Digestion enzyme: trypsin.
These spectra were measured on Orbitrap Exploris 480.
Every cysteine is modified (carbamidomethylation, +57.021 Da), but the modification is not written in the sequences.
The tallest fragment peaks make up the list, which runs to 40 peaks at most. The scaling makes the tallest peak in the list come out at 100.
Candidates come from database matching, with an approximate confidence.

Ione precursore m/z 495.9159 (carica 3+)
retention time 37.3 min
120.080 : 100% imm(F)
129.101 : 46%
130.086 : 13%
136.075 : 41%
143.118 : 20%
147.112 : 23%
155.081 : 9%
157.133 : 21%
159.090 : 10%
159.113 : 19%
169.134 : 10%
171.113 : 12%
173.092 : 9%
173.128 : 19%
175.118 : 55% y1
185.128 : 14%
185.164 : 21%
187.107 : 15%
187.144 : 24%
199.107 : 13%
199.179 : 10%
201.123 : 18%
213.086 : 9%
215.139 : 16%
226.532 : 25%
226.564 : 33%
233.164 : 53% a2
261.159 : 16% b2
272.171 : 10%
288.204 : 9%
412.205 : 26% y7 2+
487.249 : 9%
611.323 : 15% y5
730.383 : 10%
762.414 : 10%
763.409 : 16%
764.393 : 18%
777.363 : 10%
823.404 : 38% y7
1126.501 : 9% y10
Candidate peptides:
  FIVSTDPDEHVAR [90%]
Modifications: none
Precursor error: -0.1 ppm
Explained intensity: 37%
Measured neutral mass: 1484.726 Da
Residues the ladder does not order: F1-I2, S4-D6, P7-D8, E9-A12